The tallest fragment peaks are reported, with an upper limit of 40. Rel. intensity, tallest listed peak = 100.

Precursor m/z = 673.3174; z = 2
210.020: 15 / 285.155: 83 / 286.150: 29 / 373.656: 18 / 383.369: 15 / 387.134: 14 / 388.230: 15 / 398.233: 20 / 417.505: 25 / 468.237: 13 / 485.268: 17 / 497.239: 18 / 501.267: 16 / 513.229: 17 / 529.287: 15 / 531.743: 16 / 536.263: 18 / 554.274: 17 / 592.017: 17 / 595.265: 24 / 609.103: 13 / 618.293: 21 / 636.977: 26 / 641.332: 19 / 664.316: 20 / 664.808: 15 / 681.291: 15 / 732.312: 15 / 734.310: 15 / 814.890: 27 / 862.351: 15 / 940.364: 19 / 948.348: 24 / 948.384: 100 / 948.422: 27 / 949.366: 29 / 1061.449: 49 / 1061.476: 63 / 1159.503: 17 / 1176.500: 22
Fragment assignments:
y6 732.312
y8 948.384
y9 1061.476
b2 285.155
b3 398.233
b4 485.268
y2-H2O 286.150
b4-NH3 468.237
parent-H2O++ 664.316
parent-NH3++ 664.808
internal-C[Carbamidomethyl]PE 387.134
Candidates, best first:
1. [Carbamidomethyl]-INISEGNC[Carbamidomethyl]PER, probability 35%
Neutral mass: 1344.620 Da

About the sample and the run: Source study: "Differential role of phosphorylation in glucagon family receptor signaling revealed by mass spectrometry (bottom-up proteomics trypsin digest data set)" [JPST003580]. The sample originates from Homo sapiens. Conditions of this sample: strain: FreeStyle 293-F; material: cells; treatment: GIP (1-42); dose: 1 µM; time: 10 min. The sample was digested using trypsin.